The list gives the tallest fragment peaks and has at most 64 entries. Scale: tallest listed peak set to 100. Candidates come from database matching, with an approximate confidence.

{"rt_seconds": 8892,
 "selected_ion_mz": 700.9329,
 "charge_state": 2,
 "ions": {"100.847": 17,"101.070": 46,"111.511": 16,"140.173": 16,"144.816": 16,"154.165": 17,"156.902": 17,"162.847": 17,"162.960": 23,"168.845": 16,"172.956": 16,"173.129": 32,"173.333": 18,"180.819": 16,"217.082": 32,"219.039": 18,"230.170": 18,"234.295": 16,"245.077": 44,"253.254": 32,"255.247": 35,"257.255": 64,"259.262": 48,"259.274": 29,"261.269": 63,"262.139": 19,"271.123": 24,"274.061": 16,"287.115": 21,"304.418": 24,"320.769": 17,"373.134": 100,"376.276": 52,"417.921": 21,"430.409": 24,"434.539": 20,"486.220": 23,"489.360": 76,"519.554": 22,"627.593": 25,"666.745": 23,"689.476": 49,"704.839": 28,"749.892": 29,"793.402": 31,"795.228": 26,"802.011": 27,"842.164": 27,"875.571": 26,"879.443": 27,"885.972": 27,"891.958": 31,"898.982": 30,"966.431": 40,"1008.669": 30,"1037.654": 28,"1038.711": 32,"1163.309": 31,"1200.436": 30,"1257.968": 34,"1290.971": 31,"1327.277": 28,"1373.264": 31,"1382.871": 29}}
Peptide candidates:
  DEQLLITVIK(+229.16) (0.99)
Formula: C61[13C]4H114N13[15N]O19; Calculated mass: 1399.8489 Da; Matched intensity: 23%; Backbone bonds with an ion: 6 of 9; Protein: Translation initiation factor 5A (MGAL_10B070807, A0A8B6BUC5); Protein positions: 133-142; Precursor neutral mass: 1399.851 Da; Order taken from the database: D1-E2, T7-V8
Annotation:
b3	373.134
y2	489.360
y1	376.276
y4	689.476
imm. Q	101.070
b2	245.077
a2	217.082
b4	486.220
tag ion	230.170

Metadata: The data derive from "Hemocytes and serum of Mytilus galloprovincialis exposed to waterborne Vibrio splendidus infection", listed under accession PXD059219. The sample derives from Mytilus galloprovincialis. Sample conditions: run type: fraction series; material: hemocytes; tmt mix: 5 control and 5 Vibrio splendidus infected pools; fraction: high pH fraction 4. Protein digestion was performed with trypsin. These spectra were measured on LTQ Orbitrap Elite.